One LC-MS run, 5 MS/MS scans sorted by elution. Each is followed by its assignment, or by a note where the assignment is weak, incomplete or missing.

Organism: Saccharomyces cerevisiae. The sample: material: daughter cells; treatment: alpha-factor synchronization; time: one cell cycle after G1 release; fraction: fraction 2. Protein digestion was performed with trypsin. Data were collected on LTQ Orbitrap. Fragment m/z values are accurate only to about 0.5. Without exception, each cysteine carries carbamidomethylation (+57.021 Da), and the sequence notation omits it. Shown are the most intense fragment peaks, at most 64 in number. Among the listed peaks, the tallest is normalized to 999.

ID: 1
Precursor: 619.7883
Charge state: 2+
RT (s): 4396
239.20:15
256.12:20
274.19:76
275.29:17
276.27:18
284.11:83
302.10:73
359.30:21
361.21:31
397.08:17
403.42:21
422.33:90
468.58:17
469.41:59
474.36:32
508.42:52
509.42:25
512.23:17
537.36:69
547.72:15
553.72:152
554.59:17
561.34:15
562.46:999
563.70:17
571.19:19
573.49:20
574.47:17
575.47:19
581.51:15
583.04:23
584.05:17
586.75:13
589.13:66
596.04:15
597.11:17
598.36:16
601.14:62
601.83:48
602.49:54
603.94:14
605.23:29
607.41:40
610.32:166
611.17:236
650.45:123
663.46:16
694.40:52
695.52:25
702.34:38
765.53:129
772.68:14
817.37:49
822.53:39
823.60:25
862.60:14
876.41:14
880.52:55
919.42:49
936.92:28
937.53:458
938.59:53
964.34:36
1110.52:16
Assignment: DWGDDIDFKK
Reliability: confident, 99%
Mass error: +0.4 ppm
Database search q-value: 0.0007
Source protein: Protein phosphatase PP2A regulatory subunit B (CDC55, Q00362)
Identified fragments:
mz,ion
274.19,a2
284.11,b2-H2O
302.10,b2
359.30,b3
422.33,y3
469.41,y8++
474.36,b4
537.36,y4
553.72,y9-H2O++ or y9-NH3++
562.46,y9++
589.13,b5
611.17,prec-H2O++
650.45,y5
702.34,b6
765.53,y6
817.37,b7
880.52,y7
919.42,y8-H2O
937.53,y8
938.59,y8 M+1
964.34,b8

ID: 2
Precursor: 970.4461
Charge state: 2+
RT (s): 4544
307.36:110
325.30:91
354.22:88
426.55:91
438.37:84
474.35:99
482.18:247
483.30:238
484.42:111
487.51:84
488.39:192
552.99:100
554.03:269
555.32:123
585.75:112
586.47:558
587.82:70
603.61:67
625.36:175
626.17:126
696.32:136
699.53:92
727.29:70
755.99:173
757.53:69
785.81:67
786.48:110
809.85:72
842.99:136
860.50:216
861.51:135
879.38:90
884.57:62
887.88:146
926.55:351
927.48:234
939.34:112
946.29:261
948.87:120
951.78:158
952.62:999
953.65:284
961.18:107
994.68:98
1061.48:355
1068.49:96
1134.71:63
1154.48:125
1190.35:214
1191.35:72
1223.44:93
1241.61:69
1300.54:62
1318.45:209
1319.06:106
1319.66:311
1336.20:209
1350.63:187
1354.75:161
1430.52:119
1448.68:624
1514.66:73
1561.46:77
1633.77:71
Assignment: unknown

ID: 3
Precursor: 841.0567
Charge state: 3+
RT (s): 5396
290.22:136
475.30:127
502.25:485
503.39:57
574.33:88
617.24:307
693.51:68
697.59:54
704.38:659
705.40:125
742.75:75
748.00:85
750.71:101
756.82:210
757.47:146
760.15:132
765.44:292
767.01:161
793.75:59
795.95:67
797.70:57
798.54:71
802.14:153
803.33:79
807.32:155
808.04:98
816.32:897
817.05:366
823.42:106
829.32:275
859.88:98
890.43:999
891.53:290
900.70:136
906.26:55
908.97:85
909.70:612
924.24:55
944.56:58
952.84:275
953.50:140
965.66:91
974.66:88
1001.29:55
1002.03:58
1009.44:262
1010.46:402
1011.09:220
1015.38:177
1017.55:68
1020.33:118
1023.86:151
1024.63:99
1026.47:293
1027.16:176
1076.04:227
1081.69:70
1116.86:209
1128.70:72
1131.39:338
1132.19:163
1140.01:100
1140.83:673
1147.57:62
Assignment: FKSPDESVEQLADYM[Oxidation]EEFVNK
Reliability: likely, 75%
Also possible: something else (unlikely, 25%)
Identified fragments:
mz,ion
574.33,b10++
704.38,b6
705.40,b6 M+1
765.44,y6
816.32,y13++
890.43,b8
891.53,b8 M+1
909.70,y15++
1081.69,b18++
1131.39,b19++
1147.57,b10

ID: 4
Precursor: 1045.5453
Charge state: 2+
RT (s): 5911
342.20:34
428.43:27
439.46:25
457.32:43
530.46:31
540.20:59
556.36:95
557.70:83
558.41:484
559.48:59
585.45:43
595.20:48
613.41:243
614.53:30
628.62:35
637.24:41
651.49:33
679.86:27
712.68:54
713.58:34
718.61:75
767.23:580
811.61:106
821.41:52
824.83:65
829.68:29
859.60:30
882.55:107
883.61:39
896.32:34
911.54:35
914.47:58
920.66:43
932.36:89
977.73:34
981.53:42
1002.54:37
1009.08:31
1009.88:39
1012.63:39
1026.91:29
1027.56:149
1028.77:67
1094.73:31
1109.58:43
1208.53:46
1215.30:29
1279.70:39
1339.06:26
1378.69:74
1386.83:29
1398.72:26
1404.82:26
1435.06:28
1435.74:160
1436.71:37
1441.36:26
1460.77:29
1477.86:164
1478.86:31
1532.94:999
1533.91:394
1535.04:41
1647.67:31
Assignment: TPEDDPPPFIVAVVGPPGTGK
Reliability: confident, 99%
Mass error: +1.4 ppm
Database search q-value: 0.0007
Source protein: Ribosome biogenesis protein BMS1 (BMS1, Q08965)
Identified fragments:
mz,ion
540.20,b5-H2O
556.36,y6
558.41,b5
559.48,b5 M+1
613.41,y7
614.53,y7 M+1
637.24,b6-H2O
718.61,y15++
767.23,y16++
811.61,y9
821.41,a8
882.55,y10
883.61,y10 M+1
981.53,y11
1094.73,y12
1109.58,b10
1208.53,b11
1279.70,b12
1378.69,b13
1435.74,y15
1436.71,y15 M+1
1477.86,b14
1478.86,b14 M+1
1532.94,y16
1533.91,y16 M+1

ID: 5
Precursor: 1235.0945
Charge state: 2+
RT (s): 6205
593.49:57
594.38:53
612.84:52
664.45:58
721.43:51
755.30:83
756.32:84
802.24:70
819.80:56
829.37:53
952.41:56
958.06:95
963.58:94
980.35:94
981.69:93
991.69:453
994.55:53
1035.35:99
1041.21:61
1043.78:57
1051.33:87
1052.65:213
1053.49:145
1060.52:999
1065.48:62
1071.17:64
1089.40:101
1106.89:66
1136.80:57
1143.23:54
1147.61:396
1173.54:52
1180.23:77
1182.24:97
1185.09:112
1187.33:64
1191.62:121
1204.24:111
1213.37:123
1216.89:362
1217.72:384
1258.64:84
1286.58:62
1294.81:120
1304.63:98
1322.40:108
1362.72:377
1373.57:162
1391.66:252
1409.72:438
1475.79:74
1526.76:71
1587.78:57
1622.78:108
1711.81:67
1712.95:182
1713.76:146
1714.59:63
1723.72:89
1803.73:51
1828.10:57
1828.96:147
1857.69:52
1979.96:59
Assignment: SVSDELDTFLSQSPPTFQQQSK
Reliability: probable, 90%
Mass error: +1.5 ppm
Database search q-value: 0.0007
Source protein: Carbon catabolite-derepressing protein kinase (SNF1, P06782)
Identified fragments:
mz,ion
829.37,b8-H2O
963.58,y8
994.55,b9
1041.21,y18++
1060.52,y9
1089.40,b10-H2O or y19-H2O++
1147.61,y10
1191.62,y21++
1258.64,y11-NH3
1304.63,b12-H2O
1362.72,y12
1391.66,b13-H2O
1409.72,b13
1475.79,y13
1622.78,y14
1979.96,b18